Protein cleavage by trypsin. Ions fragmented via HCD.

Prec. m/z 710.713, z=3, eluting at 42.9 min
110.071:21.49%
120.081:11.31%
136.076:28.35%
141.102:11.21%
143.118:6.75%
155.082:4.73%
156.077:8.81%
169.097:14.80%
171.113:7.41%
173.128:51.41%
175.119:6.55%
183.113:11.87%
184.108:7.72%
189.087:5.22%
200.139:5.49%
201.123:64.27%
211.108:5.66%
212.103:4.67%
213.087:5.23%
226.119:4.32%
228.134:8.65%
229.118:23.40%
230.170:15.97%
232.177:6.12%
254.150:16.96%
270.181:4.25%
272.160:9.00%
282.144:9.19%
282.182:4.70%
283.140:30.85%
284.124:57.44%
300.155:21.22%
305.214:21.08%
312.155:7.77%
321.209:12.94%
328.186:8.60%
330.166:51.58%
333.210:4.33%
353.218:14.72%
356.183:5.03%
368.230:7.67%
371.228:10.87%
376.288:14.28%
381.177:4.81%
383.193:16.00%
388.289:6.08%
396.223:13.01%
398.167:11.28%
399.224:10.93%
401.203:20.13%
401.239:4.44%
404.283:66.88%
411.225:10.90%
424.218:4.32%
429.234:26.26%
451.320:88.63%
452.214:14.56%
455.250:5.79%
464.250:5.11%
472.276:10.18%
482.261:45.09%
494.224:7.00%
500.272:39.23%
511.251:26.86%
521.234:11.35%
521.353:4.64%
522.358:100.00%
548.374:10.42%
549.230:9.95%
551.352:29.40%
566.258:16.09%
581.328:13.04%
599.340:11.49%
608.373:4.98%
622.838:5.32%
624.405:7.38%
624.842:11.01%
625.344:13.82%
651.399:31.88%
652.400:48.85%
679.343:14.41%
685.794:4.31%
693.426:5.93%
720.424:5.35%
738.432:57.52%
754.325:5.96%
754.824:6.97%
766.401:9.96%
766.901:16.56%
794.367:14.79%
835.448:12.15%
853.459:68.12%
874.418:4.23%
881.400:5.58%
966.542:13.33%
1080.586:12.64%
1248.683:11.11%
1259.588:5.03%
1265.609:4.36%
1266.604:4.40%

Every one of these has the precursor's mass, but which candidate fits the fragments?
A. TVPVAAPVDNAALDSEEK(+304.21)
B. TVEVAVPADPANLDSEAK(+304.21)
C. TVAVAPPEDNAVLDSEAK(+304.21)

Best fit: B

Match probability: 0.99
Peak labels:
451.32,y1
522.36,y2
651.40,y3
738.43,y4
853.46,y5
966.54,y6
1080.59,y7
1248.68,y9
624.84,y9^2+
766.40,y12^2+
201.12,b2
330.17,b3
429.23,b4
500.27,b5
599.34,b6
720.42,y4-H2O
835.45,y5-H2O
183.11,b2-H2O
312.16,b3-H2O
411.23,b4-H2O
482.26,b5-H2O
581.33,b6-H2O
173.13,a2
401.24,a4
472.28,a5
141.10,int PA-CO
143.12,int VA-CO
169.10,int PA
171.11,int VA
200.14,int NL-CO
211.11,int VE-H2O
213.09,int DP
228.13,int NL
229.12,int VE
270.18,int VAV
282.14,int EVA-H2O
283.14,int PAN
284.12,int PAD
300.16,int EVA
328.19,int VEV
381.18,int PADP
383.19,int VPAD
396.22,int PANL
398.17,int DPAN
399.22,int VEVA
452.21,int PADPA
511.25,int PANLD
566.26,int PADPAN
305.21,intact tag
625.34,y9^2+ iso1
766.90,y12^2+ iso1